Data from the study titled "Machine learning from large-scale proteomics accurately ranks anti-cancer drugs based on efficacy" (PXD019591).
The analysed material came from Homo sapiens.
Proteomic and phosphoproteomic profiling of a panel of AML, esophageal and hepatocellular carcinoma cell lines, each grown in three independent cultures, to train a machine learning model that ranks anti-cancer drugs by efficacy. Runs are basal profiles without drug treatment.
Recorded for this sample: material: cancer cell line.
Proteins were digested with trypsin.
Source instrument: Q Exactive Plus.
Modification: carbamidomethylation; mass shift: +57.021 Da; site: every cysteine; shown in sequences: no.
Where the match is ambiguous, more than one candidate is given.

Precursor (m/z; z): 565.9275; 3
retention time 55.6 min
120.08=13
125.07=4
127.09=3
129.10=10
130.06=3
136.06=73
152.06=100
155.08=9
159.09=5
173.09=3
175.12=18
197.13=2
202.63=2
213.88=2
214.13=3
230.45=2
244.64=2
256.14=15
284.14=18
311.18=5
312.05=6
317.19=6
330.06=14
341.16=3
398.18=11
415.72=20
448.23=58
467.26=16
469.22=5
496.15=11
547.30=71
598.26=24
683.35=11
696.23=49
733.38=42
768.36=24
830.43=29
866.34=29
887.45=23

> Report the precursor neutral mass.
Neutral mass = 3 × (m/z − 1.00728) = 1694.761 Da.

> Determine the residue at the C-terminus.
Arginine, symbol R.

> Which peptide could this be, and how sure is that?
RGS[Phospho]DAELGPWVMAAR
P(correct): 0.99

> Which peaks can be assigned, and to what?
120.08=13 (?)
125.07=4 (?)
127.09=3 (GP-28 internal)
129.10=10 (?)
130.06=3 (?)
136.06=73 (?)
152.06=100 (?)
155.08=9 (GP internal)
159.09=5 (immonium W)
173.09=3 (?)
175.12=18 (y1)
197.13=2 (?)
202.63=2 (?)
213.88=2 (?)
214.13=3 (b2)
230.45=2 (?)
244.64=2 (?)
256.14=15 (PW-28 internal)
284.14=18 (PW internal)
311.18=5 (?)
312.05=6 (?)
317.19=6 (y3)
330.06=14 (?)
341.16=3 (GPW internal)
398.18=11 (b4-98)
415.72=20 (y7^2)
448.23=58 (y4)
467.26=16 (?)
469.22=5 (b5-98)
496.15=11 (b4)
547.30=71 (y5)
598.26=24 (b6-98)
683.35=11 (?)
696.23=49 (b6)
733.38=42 (y6)
768.36=24 (b8-98)
830.43=29 (y7)
866.34=29 (b8)
887.45=23 (y8)

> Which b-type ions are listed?
b2, b4, b6 and b8.